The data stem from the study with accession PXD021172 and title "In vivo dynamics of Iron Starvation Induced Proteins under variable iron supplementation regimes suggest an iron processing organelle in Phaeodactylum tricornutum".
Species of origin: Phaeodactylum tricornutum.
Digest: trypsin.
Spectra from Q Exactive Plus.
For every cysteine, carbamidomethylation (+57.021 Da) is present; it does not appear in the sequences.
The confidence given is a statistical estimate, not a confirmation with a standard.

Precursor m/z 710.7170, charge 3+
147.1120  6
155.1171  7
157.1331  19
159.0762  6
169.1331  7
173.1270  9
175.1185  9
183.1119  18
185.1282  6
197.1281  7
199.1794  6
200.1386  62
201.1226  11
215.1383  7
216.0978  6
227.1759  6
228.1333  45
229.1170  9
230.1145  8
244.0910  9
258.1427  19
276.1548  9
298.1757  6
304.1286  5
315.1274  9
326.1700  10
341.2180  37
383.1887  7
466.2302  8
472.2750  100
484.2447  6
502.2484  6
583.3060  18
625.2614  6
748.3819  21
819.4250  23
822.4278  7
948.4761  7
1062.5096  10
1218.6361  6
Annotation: 472.2750 -> y4; 200.1386 -> a2; 228.1333 -> b2; 341.2180 -> b3; 819.4250 -> y7; 748.3819 -> y6; 258.1427 -> y2-H2O; 583.3060 -> y5-H2O; 201.1226 -> int. LD-CO; 1062.5096 -> y9; 326.1700 -> int. EPV; 315.1274 -> int. NEA; 244.0910 -> int. NE; 229.1170 -> int. LD; 276.1548 -> y2; 948.4761 -> y8; 169.1331 -> int. PV-CO; 197.1281 -> int. PV; 215.1383 -> int. TL; 227.1759 -> int. LL; 199.1794 -> int. LL-CO; 147.1120 -> y1; 216.0978 -> int. NE-CO
Sequence: NLLLDATTLINEAFEPVEK
Match confidence: 99%
Not ruled out: -
Share of listed intensity explained: 76%
Bonds covered: 9 of 18
Protein match: Coenzyme Q-binding protein COQ10 START domain-containing protein (PHATRDRAFT_31407, B7FR91)
Location: 149-167
Residues the ladder does not order: N1-L2, L4-I10, F14-E15, P16-V17